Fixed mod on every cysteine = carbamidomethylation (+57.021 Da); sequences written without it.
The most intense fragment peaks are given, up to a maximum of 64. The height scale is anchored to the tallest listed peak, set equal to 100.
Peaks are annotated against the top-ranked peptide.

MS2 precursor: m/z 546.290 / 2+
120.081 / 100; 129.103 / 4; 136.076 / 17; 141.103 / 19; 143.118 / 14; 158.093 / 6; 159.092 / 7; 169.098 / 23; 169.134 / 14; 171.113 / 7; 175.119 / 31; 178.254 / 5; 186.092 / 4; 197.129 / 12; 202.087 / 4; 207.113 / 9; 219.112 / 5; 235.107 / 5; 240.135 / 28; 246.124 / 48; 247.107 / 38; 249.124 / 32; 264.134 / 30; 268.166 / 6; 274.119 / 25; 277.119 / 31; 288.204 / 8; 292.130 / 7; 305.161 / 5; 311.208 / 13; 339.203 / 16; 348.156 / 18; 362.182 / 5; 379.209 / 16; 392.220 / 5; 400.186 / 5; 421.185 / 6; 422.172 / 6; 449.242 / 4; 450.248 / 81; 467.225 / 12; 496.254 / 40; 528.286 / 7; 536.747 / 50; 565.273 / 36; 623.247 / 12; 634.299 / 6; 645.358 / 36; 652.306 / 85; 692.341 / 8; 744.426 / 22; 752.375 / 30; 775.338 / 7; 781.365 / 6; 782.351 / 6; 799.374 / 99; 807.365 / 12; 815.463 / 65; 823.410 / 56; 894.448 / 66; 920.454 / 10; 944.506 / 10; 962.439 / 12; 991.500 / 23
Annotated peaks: y1 at 175.12; y2 at 288.20; y5 at 645.36; y6 at 744.43; y7 at 815.46; y8 at 944.51; b2 at 277.12; b3 at 348.16; y1-NH3 at 158.09; b5-H2O at 528.29; a2 at 249.12; imm F at 120.08
Possible sequences: {"FEAVVEEIR": "95%"}
Chemical formula: C49H78N12O16; Calculated monoisotopic mass: 1090.5659 Da; Explained intensity: 26%; Bonds covered: 6 of 8; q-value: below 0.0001
Probably co-isolated: VPAAVWYER (2+), giving b2 at 197.13; b3 at 268.17; b4 at 339.20; y3 at 467.23; y5 at 752.38; y6 at 823.41; y7 at 894.45; y8 at 991.50

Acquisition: This one is from Moorella thermoacetica ATCC 39073. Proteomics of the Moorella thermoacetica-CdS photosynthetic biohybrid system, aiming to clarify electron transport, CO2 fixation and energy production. Recorded for this sample: strain: ATCC 39073. The proteins were cleaved with trypsin. Peptides were fragmented with HCD and the spectra were recorded on Orbitrap Fusion Lumos.